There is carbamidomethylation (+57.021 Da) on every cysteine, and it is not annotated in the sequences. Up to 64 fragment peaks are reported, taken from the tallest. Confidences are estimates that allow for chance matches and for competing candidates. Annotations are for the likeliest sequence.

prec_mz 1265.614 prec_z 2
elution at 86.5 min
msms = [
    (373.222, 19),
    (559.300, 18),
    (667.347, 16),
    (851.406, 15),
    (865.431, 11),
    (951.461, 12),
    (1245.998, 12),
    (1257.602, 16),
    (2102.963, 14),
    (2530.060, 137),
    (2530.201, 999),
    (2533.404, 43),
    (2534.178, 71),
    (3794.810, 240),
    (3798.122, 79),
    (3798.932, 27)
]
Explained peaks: y3+ 373.222 | y4+ 559.300 | y6+ 851.406 | y16+ 2102.963 | parent+ 2530.201
Proposed sequence: LGGSLQYIM[+15.9949]GEQTWVEYWPTR
Confidence: 60%
Lower-ranked matches: none close
Measured neutral mass: 2529.213 Da

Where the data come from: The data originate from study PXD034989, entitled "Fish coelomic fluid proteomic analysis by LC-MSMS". Enzyme: trypsin. Instrument: timsTOF Pro.